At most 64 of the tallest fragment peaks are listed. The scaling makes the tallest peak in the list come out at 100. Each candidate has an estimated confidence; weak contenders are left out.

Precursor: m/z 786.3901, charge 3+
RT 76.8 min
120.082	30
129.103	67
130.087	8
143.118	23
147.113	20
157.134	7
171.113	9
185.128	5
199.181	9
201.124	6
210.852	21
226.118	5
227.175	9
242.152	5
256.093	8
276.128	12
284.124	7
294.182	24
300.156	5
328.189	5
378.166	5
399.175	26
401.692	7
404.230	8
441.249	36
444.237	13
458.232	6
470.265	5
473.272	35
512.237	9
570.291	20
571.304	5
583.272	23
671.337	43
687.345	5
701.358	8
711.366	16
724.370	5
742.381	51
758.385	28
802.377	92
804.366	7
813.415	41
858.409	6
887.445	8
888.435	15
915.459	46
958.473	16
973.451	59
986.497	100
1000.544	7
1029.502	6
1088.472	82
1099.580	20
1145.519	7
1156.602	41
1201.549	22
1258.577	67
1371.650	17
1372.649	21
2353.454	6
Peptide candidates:
* AGFKPGEDIALGLDC(+57.02)AATEFFK [very high, 99%]
Mods: carbamidomethylation on C15
Formula: C107H161N25O33S
Calculated monoisotopic mass: 2356.1409 Da
Mass error: +3.2 ppm
Share of listed intensity explained: 78%
Bonds covered: 16 of 21
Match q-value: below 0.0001
From protein: Enolase (eno, Q57D07)
Residues: 228-249
Measured neutral mass: 2356.148 Da
Residues whose order the peaks leave open: A1-K4, P5-E7
Fragment assignments: 986.497 is b10+, 802.377 is b8+, 1088.472 is y9+, 129.103 is y1-H2O+, 1258.577 is y11+, 973.451 is y8+, 742.381 is y6+, 915.459 is b9+, 671.337 is y5+, 1156.602 is b12+, 813.415 is y7+, 441.249 is y3+, 120.082 is F immonium, 294.182 is y2+, 143.118 is internal LG-CO, 583.272 is internal PGEDIA, 1201.549 is y10+, 1372.649 is y12+ isotope, 570.291 is y4+, 147.113 is y1+, 1099.580 is b11+, 1371.650 is y12+, 512.237 is internal PGEDI, 171.113 is internal LG, 130.087 is y1-NH3+, 404.230 is b4+, 401.692 is b8++, 157.134 is internal IA-CO, 284.124 is internal PGE, 458.232 is b9++, 242.152 is internal ALG, 378.166 is internal TEF, 185.128 is internal IA, 724.370 is y6-H2O+, 687.345 is b7+, 300.156 is internal DIA
Probably co-isolated: ILSMVDGAIVLVDAAEGPMPQTK [z=3] - 227.175 is b2+, 473.272 is y4+, 758.385 is y7+, 958.473 is y9+, 1029.502 is y10+

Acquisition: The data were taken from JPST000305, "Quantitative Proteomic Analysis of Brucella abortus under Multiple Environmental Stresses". Sample origin: Brucella abortus. Recorded for this sample: strain: 104-M; material: cells. The enzyme used for digestion was trypsin. What were the spectra measured on? Q Exactive.